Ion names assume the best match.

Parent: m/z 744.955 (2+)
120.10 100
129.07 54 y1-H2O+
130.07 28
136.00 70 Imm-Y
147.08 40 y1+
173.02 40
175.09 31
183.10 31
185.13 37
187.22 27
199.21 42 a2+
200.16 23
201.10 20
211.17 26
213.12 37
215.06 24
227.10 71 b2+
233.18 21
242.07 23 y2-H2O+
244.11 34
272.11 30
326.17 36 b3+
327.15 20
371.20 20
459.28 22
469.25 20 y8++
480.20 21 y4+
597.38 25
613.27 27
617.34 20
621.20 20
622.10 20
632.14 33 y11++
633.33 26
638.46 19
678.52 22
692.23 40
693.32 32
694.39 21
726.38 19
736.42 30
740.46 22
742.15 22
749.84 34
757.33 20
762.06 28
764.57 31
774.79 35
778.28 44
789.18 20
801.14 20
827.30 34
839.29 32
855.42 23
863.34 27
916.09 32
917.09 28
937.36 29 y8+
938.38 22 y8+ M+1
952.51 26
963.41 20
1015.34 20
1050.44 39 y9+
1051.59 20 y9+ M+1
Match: LLVLLQDLTYGIK
Confidence in the match: very high, 99%
PTMs: none; Share of listed intensity explained: 27%; Order not shown by the fragments: Q6-T9, Y10-I12

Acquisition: The study's record names Drosophila melanogaster and Homo sapiens. Experimental condition: strain: S2. Peptides were produced with trypsin as the protease. The instrument was Orbitrap Fusion. Fragment masses are of low resolution, good to about 0.5 m/z.